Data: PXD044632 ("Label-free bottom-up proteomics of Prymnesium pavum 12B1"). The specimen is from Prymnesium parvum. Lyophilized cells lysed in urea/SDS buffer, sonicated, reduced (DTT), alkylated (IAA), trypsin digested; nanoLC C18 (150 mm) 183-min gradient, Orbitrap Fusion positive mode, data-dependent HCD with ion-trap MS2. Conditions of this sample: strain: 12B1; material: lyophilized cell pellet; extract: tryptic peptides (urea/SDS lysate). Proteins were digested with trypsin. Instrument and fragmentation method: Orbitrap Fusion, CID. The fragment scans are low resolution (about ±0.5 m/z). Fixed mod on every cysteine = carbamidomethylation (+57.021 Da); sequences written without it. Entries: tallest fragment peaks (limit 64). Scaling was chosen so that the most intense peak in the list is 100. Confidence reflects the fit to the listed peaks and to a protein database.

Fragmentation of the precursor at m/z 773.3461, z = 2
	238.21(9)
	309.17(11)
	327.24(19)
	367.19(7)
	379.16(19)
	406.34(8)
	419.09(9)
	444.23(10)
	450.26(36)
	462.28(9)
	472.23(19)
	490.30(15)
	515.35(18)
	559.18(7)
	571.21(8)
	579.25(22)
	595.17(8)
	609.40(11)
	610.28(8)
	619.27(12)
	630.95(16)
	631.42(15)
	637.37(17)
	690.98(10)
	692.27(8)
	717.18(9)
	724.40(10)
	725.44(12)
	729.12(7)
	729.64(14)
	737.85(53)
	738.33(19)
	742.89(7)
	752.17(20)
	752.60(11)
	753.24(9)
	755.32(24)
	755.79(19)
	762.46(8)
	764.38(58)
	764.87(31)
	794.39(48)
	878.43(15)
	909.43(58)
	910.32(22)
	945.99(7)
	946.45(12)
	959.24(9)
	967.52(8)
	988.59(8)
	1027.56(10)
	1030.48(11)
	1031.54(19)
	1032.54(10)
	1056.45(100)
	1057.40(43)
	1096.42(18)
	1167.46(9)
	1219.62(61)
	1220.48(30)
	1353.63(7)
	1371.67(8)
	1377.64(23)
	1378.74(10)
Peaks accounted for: 309.17 (b4-H2O+), 327.24 (b4+), 379.16 (y3+), 450.26 (y4+), 462.28 (a5+), 472.23 (b5-H2O+), 490.30 (b5+), 579.25 (y5+), 609.40 (a6+), 619.27 (b6-H2O+), 637.37 (b6+), 737.85 (y13++), 764.38 (prec-H2O++), 794.39 (y7+), 909.43 (y8+), 910.32 (y8+ isotope), 967.52 (b9+), 1056.45 (y9+), 1057.40 (y9+ isotope), 1096.42 (b10+), 1167.46 (b11+), 1219.62 (y10+), 1220.48 (y10+ isotope), 1353.63 (b13-H2O+), 1371.67 (b13+), 1377.64 (y12+), 1378.74 (y12+ isotope)
Suggested sequence: APGTYFDSQEAGFR, probability 0.99
PTMs: none
Calculated monoisotopic mass: 1544.6896 Da
Precursor mass error: -7.7 ppm
Explained intensity: 63%
From protein: Uncharacterized protein (AB1Y20_001099, A0AB34KAA6)
Taxon: Prymnesium parvum
Measured neutral mass: 1544.678 Da